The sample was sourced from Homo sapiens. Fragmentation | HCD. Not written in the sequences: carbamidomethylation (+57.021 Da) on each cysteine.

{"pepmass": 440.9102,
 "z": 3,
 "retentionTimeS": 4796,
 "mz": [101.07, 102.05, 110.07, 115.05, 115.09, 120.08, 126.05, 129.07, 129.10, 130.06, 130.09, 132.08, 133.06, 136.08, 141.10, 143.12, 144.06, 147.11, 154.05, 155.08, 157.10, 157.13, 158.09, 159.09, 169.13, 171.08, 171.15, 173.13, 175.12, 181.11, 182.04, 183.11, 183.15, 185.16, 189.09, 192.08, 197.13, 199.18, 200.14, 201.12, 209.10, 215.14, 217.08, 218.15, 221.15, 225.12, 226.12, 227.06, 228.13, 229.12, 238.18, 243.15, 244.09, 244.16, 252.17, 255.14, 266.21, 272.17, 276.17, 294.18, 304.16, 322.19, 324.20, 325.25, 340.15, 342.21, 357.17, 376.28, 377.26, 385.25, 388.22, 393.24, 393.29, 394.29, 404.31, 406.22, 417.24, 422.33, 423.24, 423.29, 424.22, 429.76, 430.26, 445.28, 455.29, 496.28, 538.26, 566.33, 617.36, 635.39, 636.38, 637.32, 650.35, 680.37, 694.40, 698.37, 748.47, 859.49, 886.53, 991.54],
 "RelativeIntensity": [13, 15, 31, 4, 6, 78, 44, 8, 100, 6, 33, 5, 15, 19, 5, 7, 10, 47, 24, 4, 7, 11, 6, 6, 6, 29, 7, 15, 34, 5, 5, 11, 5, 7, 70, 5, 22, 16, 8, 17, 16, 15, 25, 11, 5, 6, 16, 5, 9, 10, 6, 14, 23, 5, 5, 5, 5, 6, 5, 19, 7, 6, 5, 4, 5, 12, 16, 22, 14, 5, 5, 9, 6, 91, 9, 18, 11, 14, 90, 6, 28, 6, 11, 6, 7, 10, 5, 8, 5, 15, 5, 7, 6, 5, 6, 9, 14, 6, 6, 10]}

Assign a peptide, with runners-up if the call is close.
- SEIDQINKVFK: confident, 99%

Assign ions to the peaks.
  101.07 imm. Q
  102.05 imm. E
  120.08 imm. F
  129.10 y1-H2O
  130.09 y1-NH3
  147.11 y1
  189.09 a2
  197.13 y3++
  217.08 b2
  276.17 y2-H2O
  294.18 y2
  342.21 NKV internal
  357.17 IDQ internal
  393.24 y3
  430.26 y7-NH3++
  455.29 INKV internal
  496.28 y8++
  635.39 y5
  748.47 y6
  859.49 y7-NH3
  991.54 y8

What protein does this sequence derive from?
Cyclin-dependent kinase 11A (CDK11A, Q9UQ88), residues 630 to 640 (shared; other genes: 1).

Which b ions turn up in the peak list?
b2.

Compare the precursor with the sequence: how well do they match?
m/z calculated: 440.9101. Resulting error: +0.2 ppm.